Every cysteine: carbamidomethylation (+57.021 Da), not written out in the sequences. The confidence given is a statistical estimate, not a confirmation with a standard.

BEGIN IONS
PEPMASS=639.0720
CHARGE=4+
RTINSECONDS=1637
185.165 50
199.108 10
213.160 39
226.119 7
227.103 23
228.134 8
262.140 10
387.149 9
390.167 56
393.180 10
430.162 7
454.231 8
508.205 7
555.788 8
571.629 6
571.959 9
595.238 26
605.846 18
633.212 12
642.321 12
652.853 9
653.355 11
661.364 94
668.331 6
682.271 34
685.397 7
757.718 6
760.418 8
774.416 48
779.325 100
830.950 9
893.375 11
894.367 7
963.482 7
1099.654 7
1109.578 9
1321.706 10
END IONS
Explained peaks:
262.140 y2 +DK
393.180 y3 +M
508.205 y4 +D
595.238 y5 +S
682.271 y6 +S
779.325 y7 +P
390.167 y7(2+)
893.375 y8 +N
213.160 b2 +VL
1321.706 b12
661.364 b12(2+)
774.416 b14(2+) +PE
830.950 b15(2+) +L
652.853 b12-NH3(2+)
185.165 a2
199.108 PE-CO internal
226.119 QP internal
227.103 PE internal
228.134 LN internal
387.149 PSSD internal
454.231 PELN internal
653.355 b12-NH3(2+) 13C
Possible sequences:
1) VLEDNKLRPAGQPELNPSSDMDK 0.90
Modified residues: none
Chemical formula: C107H177N31O39S
Precursor error: +1.9 ppm
Matched intensity: 82%
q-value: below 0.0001
Protein: Trigger factor (tig, B8GX17)
Precursor neutral mass: 2552.259 Da

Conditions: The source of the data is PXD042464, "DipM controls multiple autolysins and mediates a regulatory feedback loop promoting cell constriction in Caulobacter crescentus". Source organism: Caulobacter vibrioides. Sample details: strain: NA1000 derivative; material: cells; extract: anti-FLAG co-immunoprecipitation after formaldehyde crosslinking. Protease for the digest: trypsin. The instrument was Q Exactive Plus, and the fragmentation method was HCD.